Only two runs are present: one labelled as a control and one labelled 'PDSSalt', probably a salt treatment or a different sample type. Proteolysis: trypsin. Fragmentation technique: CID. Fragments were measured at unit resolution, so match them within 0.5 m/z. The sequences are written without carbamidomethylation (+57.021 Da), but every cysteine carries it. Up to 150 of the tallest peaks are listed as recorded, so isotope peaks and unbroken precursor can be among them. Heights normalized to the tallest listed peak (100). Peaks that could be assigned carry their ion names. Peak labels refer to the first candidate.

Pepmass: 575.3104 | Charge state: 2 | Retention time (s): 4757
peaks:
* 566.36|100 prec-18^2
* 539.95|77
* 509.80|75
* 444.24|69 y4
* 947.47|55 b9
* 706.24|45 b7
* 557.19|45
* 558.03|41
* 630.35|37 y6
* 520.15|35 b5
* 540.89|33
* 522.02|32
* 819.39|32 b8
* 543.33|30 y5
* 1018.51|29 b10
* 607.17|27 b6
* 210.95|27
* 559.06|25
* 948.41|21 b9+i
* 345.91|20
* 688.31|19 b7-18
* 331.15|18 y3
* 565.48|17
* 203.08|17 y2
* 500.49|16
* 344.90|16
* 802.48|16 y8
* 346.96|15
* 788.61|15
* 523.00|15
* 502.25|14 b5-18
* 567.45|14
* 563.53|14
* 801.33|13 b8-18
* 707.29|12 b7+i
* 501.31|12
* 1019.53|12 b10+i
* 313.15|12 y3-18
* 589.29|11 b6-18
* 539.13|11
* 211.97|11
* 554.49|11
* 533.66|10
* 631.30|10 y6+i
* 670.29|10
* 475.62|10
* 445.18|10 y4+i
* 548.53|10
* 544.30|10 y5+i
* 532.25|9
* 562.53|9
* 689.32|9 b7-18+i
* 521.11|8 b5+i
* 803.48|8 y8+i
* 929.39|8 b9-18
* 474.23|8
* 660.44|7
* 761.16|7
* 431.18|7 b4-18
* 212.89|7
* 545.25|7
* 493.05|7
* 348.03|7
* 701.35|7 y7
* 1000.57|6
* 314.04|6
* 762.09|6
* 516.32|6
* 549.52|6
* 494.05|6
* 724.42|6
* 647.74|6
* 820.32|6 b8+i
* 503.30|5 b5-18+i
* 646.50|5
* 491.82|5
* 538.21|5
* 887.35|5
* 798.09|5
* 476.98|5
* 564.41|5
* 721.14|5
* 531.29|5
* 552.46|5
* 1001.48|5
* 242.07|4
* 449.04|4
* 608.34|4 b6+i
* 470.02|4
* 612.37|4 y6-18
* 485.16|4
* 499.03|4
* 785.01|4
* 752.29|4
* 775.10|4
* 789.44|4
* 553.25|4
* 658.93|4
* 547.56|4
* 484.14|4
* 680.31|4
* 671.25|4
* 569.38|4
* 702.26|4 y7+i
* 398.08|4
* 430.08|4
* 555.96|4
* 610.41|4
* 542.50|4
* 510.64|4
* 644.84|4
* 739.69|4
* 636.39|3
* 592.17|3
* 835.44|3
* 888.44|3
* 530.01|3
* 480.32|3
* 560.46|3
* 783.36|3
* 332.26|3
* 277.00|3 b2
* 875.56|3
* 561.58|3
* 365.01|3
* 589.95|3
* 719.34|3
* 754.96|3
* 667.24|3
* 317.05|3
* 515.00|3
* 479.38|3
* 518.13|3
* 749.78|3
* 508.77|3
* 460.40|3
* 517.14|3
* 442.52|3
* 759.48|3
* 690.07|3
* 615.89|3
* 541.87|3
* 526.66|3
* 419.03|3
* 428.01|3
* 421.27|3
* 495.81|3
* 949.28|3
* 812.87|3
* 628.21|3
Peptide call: EFATASVLQAL
Match confidence: near certain, 99%
Other candidates: none
PTMs: none; Calculated mass: 1148.6077 Da; Error: -1.3 ppm; Intensity explained: 43%; Backbone bonds with an ion: 9 of 10; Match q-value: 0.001